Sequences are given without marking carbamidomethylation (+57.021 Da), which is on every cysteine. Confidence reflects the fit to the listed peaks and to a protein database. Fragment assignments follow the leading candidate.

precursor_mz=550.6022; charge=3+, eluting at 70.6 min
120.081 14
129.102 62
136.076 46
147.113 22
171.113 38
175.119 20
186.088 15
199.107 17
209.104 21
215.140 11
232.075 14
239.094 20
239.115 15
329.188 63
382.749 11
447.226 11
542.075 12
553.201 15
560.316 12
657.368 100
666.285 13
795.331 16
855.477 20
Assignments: {"175.119": "y1 +R", "560.316": "y5", "657.368": "y6 +P", "329.188": "y6²⁺", "855.477": "y8 +PT", "209.104": "b2 +AH", "553.201": "b5 +NDD", "666.285": "b6 +L", "795.331": "b7 +E", "171.113": "int(PT-CO)", "199.107": "int(PT)", "215.140": "int(TL)"}
Suggested sequence: AHNDDLEPTPGNTLR
Confidence in the match: very high
Close rivals: none in contention
PTMs: none
Formula: C68H108N22O26
Calculated mass: 1648.7805 Da
Share of listed intensity explained: 59%
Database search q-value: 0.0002
Organism: Caenorhabditis elegans
Observed mass: 1648.785 Da
Residues the ladder does not order: A1-H2, N3-D5, P8-T9, G11-L14

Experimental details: Sample from Caenorhabditis elegans. Conditions of this sample: material: whole animals, neuronal proteins labelled by TurboID; genotype: pan-neuronal pkc-1(A160E) gain of function; pan-neuronal TurboID; time: young adult; extract: streptavidin-enriched proteins, total peptides. Enzymatic digestion was performed using trypsin. Instrument: Q Exactive HF; fragmentation: HCD.